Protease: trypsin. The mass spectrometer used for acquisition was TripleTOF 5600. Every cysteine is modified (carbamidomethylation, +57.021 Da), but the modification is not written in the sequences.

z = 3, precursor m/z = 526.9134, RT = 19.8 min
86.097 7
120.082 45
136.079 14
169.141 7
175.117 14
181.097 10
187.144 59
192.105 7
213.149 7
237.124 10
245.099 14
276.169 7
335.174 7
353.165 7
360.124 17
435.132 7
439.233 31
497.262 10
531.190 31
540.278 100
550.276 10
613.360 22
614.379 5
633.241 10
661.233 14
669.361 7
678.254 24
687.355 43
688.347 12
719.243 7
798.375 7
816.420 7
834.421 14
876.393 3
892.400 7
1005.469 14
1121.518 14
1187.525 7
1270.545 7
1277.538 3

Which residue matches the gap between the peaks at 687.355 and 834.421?
The residue matching the gap of 147.066 is phenylalanine (F), residue mass 147.068.

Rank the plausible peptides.
1. TIPM[Oxidation]DGNFFTYTR [98%]

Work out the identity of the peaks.
86.097: imm(L/I); 120.082: imm(F); 136.079: imm(Y); 175.117: y1+; 187.144: a2+; 245.099: internal-PM[Oxidation]; 276.169: y2+; 335.174: y5-H2O++; 360.124: internal-PM[Oxidation]D; 439.233: y3+; 531.190: internal-PM[Oxidation]DGN; 540.278: y4+; 687.355: y5+; 816.420: y6-H2O+; 834.421: y6+; 892.400: b8+; 1005.469: y8+

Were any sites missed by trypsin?
There are none.

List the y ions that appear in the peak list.
y1, y2, y3, y4, y5, y6 and y8.